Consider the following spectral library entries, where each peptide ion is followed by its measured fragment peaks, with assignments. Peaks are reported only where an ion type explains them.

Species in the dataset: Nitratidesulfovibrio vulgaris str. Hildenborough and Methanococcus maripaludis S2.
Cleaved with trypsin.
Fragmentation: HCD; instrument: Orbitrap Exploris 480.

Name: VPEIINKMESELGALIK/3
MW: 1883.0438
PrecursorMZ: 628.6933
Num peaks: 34
104.054 7 M immonium
129.103 32 y1-H2O+
130.088 11 y1-NH3+
147.113 24 y1+
169.134 21 a2+
197.131 14 b2+
199.109 19 int. PE-CO
227.104 45 int. PE
260.201 14 y2+
326.176 11 b3+
340.188 25 int. PEI
373.285 8 y3+
439.262 8 b4+
453.276 12 int. PEII
501.337 22 y5+
567.322 8 int. PEIIN
595.669 100 y16+++
609.850 9 y11++
614.432 10 y6+
658.355 8 y12-NH3++
666.867 21 y12++
723.412 22 y13++
743.472 8 y7+
771.449 5 y14-NH3++
779.952 45 y14++
830.503 30 y8+
835.461 7 y15-H2O++
835.964 21 y15-NH3++
844.473 31 y15++
893.004 28 y16++
959.546 37 y9+
1073.564 5 y10-NH3+
1090.582 25 y10+
1218.688 10 y11+
How sure: confident, 99%